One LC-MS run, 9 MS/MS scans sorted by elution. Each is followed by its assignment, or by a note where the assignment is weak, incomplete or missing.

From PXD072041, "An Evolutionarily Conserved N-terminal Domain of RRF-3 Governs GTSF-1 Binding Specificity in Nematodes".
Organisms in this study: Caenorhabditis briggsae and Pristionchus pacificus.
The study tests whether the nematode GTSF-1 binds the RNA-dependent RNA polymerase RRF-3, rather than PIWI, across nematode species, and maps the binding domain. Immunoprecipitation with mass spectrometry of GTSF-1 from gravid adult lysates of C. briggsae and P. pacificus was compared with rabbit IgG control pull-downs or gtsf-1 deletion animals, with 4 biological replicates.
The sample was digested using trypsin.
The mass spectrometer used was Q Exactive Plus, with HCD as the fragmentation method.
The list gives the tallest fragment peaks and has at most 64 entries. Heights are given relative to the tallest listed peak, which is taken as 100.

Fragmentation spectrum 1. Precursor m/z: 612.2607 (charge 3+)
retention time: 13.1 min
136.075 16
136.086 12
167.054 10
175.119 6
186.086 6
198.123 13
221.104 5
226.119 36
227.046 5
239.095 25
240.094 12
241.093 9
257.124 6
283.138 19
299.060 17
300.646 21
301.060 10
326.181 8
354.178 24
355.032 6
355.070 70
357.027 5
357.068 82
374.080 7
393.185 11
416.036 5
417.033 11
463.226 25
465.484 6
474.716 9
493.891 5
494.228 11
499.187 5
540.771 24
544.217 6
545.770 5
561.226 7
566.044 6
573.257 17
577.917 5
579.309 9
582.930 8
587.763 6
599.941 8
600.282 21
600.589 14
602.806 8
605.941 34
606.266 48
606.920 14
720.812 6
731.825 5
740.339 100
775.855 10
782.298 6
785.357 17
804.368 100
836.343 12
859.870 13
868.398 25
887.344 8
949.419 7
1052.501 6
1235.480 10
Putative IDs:
* [Delta:H(2)C(2)]-HGSSSGSSSSYGQHGSGSR (prob. 0.35)
Fragment assignments:
* 606.27 = prec-H2O^3
* 463.23 = y5
* 300.65 = y6^2
* 600.28 = y6
* 785.36 = y8
* 136.08 = Imm-Y
* 836.34 = y18^2
* 136.09 = a1
* 393.19 = y8^2
* 1235.48 = b13
* 474.72 = y9^2
* 887.34 = b10
* 720.81 = y15^2
* 782.30 = b9-H2O
* 175.12 = y1
* 221.10 = b2

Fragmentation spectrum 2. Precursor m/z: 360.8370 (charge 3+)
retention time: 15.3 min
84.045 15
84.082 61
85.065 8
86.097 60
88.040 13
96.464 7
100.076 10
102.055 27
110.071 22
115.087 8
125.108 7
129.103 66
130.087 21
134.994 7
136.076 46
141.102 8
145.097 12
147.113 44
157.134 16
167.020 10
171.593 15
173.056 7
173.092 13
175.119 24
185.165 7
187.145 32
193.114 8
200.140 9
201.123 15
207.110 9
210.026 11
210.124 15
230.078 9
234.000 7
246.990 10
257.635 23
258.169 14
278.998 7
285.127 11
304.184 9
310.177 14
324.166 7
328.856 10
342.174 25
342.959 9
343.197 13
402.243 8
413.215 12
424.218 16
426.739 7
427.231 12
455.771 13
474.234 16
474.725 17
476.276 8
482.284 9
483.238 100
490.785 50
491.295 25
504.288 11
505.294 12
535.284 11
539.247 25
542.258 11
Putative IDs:
* [Acetyl]-NGKAEDNYK (prob. 0.85)
Mass error: +0.8 ppm; Residues the ladder does not order: N1-K3
Fragment assignments:
* 129.10 = y1-H2O
* 84.08 = Imm-K-NH3
* 136.08 = Imm-Y
* 147.11 = y1
* 102.06 = Imm-E
* 539.25 = y4
* 342.17 = b3
* 130.09 = y1-NH3
* 424.22 = y3
* 84.05 = Imm-E-H2O
* 171.59 = b3^2
* 310.18 = y2
* 88.04 = Imm-D
* 413.22 = b4
* 542.26 = b5
* 207.11 = b4^2
* 324.17 = b3-H2O

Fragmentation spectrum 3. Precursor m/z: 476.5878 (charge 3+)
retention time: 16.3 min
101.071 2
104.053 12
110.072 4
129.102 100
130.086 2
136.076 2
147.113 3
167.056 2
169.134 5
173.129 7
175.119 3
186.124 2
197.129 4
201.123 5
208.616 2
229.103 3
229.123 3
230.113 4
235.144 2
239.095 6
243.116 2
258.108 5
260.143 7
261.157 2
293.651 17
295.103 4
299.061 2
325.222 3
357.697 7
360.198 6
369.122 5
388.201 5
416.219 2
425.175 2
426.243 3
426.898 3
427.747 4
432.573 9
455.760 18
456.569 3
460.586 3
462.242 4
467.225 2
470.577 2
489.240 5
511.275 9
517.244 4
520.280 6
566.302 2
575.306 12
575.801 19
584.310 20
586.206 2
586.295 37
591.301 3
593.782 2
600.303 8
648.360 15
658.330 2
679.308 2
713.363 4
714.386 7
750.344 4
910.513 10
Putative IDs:
* MKQEPVKPEQGR isolated at M+1 (prob. 0.99)
Residues the ladder does not order: P5-V6, Q10-G11
Fragment assignments:
* 586.30 = y5
* 584.31 = y10^2
* 575.80 = y10-NH3^2
* 455.76 = y8^2
* 293.65 = y5^2
* 648.36 = y11^2
* 104.05 = Imm-M
* 575.31 = y10-H2O^2
* 910.51 = y8
* 432.57 = y11^3
* 511.28 = y9-H2O^2
* 357.70 = y6^2
* 260.14 = b2
* 714.39 = y6
* 360.20 = y3
* 520.28 = y9^2
* 388.20 = b3
* 489.24 = y4
* 169.13 = PV-CO internal
* 258.11 = QE internal
* 230.11 = QE-CO internal
* 197.13 = PV internal
* 517.24 = b4
* 713.36 = b6
* 325.22 = PVK internal
* 175.12 = y1
* 243.12 = b2-NH3
* 101.07 = Imm-Q
* 470.58 = prec-NH3^3

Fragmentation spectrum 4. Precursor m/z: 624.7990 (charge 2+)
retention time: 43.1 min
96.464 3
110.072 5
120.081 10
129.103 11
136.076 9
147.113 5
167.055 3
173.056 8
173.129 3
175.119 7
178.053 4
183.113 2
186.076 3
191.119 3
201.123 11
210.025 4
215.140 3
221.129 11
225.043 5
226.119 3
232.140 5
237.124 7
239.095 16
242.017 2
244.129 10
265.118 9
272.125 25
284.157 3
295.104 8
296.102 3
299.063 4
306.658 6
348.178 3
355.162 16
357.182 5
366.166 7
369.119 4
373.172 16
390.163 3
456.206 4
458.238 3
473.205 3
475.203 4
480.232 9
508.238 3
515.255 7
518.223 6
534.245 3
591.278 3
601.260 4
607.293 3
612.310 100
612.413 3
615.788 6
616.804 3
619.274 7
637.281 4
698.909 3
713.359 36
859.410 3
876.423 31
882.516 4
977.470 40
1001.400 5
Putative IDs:
* DGVTYTPGPEGR (prob. 0.99)
Mass error: +4.2 ppm; Residues the ladder does not order: D1-G2, P9-E10
Fragment assignments:
* 612.31 = y6
* 977.47 = y9
* 713.36 = y7
* 876.42 = y8
* 272.13 = b3
* 373.17 = b4
* 355.16 = b4-H2O
* 201.12 = VT internal
* 244.13 = a3
* 265.12 = TY internal
* 136.08 = Imm-Y
* 480.23 = y9-H2O^2
* 173.06 = b2
* 237.12 = TY-CO internal
* 619.27 = b6-H2O
* 175.12 = y1
* 515.26 = y5
* 366.17 = TYT internal
* 306.66 = y6^2
* 615.79 = prec-H2O^2
* 518.22 = b5-H2O
* 232.14 = y2
* 357.18 = y7^2
* 637.28 = b6
* 348.18 = y7-H2O^2
* 458.24 = y4
* 173.13 = VT-CO internal
* 183.11 = VT-H2O internal

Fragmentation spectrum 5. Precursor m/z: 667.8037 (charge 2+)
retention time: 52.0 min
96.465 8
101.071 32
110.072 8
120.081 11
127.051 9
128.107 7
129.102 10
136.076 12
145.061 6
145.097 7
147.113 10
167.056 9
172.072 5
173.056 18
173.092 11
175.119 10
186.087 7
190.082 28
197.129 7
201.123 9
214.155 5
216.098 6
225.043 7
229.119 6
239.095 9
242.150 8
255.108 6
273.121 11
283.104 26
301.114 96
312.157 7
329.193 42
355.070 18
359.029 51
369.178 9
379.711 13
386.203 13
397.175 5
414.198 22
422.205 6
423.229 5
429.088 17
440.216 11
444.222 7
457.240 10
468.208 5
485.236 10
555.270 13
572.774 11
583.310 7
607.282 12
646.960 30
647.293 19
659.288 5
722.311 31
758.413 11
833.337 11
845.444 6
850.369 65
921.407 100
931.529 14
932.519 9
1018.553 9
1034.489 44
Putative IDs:
* N[Deamidated]GQLAQDYDGPR (prob. 0.95)
Mass error: +2.2 ppm; Protein: Protein disulfide-isomerase (WBGene00099214, A0A454XVR7); Residues the ladder does not order: N1-G2, G10-P11
Fragment assignments:
* 921.41 = y8
* 301.11 = b3
* 850.37 = y7
* 1034.49 = y9
* 329.19 = y3
* 101.07 = Imm-Q
* 722.31 = y6
* 283.10 = b3-H2O
* 414.20 = b4
* 173.06 = b2
* 386.20 = a4
* 607.28 = y5
* 136.08 = Imm-Y
* 833.34 = y7-NH3
* 572.77 = y10-H2O^2
* 273.12 = a3
* 457.24 = a5
* 485.24 = b5
* 175.12 = y1
* 242.15 = QL internal
* 186.09 = GQ internal
* 444.22 = y4
* 145.06 = a2
* 468.21 = b5-NH3
* 397.18 = b4-NH3
* 659.29 = prec-NH3^2
* 214.16 = QL-CO internal

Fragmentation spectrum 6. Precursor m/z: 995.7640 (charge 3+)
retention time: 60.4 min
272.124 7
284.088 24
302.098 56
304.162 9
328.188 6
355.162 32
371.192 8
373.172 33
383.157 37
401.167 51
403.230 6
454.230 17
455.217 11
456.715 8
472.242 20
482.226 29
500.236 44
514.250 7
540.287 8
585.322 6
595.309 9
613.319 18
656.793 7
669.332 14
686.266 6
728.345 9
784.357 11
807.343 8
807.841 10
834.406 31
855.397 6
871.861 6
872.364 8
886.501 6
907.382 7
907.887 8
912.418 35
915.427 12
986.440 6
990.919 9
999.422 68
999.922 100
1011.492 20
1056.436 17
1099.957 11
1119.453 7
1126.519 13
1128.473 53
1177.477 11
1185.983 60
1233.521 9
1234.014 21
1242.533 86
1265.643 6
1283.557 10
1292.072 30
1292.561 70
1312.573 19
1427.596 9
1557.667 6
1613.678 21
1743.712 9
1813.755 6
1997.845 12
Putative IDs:
* EGDVVLDGSNPSAEGEDGEDVGADEHVER isolated at M+2 (prob. 0.99)
Residues the ladder does not order: E1-D3, P11-S12, G15-E16, G18-E19, E28-R29
Fragment assignments:
* 999.92 = y19^2 13C
* 1242.53 = y24^2
* 999.42 = y19^2
* 1185.98 = y23^2
* 302.10 = b3
* 1128.47 = y22^2
* 401.17 = b4
* 500.24 = b5
* 383.16 = b4-H2O
* 912.42 = y8
* 373.17 = a4
* 1292.07 = y25^2
* 482.23 = b5-H2O
* 284.09 = b3-H2O
* 1613.68 = y15
* 1234.01 = y24-NH3^2
* 472.24 = a5
* 1011.49 = y9
* 1312.57 = y12
* 613.32 = b6
* 1056.44 = y20^2
* 669.33 = y5
* 1126.52 = y10
* 1997.85 = y19
* 784.36 = y6
* 1177.48 = y23-NH3^2
* 1099.96 = y21^2
* 807.84 = y15^2 13C
* 1283.56 = y25-NH3^2
* 595.31 = b6-H2O
* 1233.52 = y24-H2O^2
* 990.92 = y19-NH3^2
* 304.16 = y2
* 1427.60 = y13
* 728.35 = b7
* 907.89 = y17^2 13C
* 371.19 = GDVV internal
* 872.36 = y16^2 13C
* 807.34 = y15^2
* 540.29 = y4
* 456.72 = y8^2
* 272.12 = GDV internal
* 1119.45 = y22-H2O^2
* 656.79 = y12^2
* 907.38 = y17^2
* 403.23 = y3
* 1813.76 = y17
* 585.32 = a6
* 328.19 = VLD internal
* 986.44 = b10
* 855.40 = y7
* 871.86 = y16^2

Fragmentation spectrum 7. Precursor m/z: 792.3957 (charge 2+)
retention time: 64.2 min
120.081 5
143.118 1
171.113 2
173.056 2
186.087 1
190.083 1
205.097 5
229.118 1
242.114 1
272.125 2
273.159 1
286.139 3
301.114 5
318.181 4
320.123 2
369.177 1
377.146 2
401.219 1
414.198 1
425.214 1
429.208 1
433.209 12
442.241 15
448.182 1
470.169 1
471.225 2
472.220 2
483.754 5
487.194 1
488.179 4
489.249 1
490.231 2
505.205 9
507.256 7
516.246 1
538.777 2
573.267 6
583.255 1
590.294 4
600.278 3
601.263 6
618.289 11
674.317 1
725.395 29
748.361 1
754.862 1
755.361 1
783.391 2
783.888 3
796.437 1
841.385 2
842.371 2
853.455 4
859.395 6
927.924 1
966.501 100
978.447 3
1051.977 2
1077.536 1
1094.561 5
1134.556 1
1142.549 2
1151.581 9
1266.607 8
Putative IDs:
* FGIDGQP[Oxidation]GAP[Oxidation]GLP[Oxidation]GPR (prob. 0.70)
Fragment assignments:
* 966.50 = y10
* 725.40 = y7
* 442.24 = y4
* 433.21 = b4
* 618.29 = b6
* 1151.58 = y12
* 1266.61 = y13
* 859.40 = b9
* 601.26 = b6-NH3
* 205.10 = b2
* 301.11 = DGQ internal
* 120.08 = Imm-F
* 483.75 = y10^2
* 1094.56 = y11
* 853.46 = y9
* 590.29 = a6
* 318.18 = b3
* 783.89 = prec-NH3^2
* 600.28 = b6-H2O
* 286.14 = GID internal
* 783.39 = prec-H2O^2
* 1142.55 = b12
* 842.37 = b9-NH3
* 171.11 = GI internal
* 173.06 = DG internal
* 841.39 = b9-H2O
* 490.23 = b5
* 472.22 = b5-H2O
* 186.09 = GQ internal
* 414.20 = IDGQ internal
* 796.44 = y8
* 1134.56 = y12-NH3
* 229.12 = ID internal
* 425.21 = y4-NH3
* 143.12 = GI-CO internal
* 1077.54 = y11-NH3
* 242.11 = QP[Oxidation] internal

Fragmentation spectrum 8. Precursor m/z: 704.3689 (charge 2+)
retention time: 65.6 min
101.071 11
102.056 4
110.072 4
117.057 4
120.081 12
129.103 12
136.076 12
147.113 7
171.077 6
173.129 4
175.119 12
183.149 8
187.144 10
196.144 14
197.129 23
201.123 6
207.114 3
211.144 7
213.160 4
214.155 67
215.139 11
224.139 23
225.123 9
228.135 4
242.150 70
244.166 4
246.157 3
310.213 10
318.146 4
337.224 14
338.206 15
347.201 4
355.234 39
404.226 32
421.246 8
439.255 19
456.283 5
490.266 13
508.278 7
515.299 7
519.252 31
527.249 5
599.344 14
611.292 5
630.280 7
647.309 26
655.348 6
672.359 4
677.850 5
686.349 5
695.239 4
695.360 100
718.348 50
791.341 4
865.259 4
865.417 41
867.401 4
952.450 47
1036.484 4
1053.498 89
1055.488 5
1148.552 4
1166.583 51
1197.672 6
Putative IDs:
* QLITSFAQN[Deamidated]GTAR (prob. 0.99)
Mass error: +5.6 ppm; Protein: medium-chain acyl-CoA dehydrogenase (WBGene00304897, A0A8R1V587); Residues the ladder does not order: Q1-L2
Fragment assignments:
* 695.36 = prec-H2O^2
* 1053.50 = y10
* 242.15 = b2
* 214.16 = a2
* 1166.58 = y11
* 718.35 = y7
* 952.45 = y9
* 865.42 = y8
* 355.23 = b3
* 404.23 = y4
* 519.25 = y5
* 647.31 = y6
* 224.14 = b2-H2O
* 197.13 = IT-H2O internal
* 439.26 = b4-NH3
* 338.21 = b3-NH3
* 337.22 = b3-H2O
* 120.08 = Imm-F
* 175.12 = y1
* 215.14 = IT internal
* 101.07 = a1
* 187.14 = IT-CO internal
* 225.12 = b2-NH3
* 630.28 = y6-NH3
* 527.25 = y10^2
* 456.28 = b4
* 347.20 = y3
* 246.16 = y2

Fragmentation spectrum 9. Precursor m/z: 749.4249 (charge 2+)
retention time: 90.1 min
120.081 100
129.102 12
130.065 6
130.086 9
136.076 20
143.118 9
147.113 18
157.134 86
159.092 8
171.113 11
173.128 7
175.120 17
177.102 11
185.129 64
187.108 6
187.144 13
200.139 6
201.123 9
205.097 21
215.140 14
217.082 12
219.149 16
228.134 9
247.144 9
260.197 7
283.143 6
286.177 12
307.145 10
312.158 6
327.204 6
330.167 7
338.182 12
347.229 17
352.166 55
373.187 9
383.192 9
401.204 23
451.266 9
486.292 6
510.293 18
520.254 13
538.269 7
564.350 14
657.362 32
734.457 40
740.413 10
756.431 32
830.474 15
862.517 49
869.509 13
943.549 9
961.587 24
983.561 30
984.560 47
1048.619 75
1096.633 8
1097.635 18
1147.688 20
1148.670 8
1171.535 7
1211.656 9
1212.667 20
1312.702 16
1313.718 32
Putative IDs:
* ALTDINLVFYSIK isolated at M+1 (prob. 0.99)
Protein: Nrf-5 (WBGene00101871, A0A2A6CSV1); Residues the ladder does not order: A1-L2
Fragment assignments:
* 120.08 = Imm-F
* 157.13 = a2
* 185.13 = b2
* 984.56 = y8 13C
* 756.43 = y6
* 657.36 = y5
* 983.56 = y8
* 401.20 = b4
* 136.08 = Imm-Y
* 1097.64 = y9 13C
* 147.11 = y1
* 510.29 = y4
* 347.23 = y3
* 219.15 = VF-CO internal
* 215.14 = LT internal
* 187.14 = LT-CO internal
* 869.51 = y7
* 217.08 = TD internal
* 286.18 = b3
* 129.10 = y1-H2O
* 740.41 = prec-NH3^2
* 383.19 = b4-H2O
* 247.14 = VF internal
* 201.12 = SI internal
* 228.13 = IN internal
* 130.09 = y1-NH3
* 1096.63 = y9
* 260.20 = y2
* 173.13 = SI-CO internal
* 330.17 = LTD internal
* 200.14 = IN-CO internal
* 327.20 = NLV internal
* 312.16 = LTD-H2O internal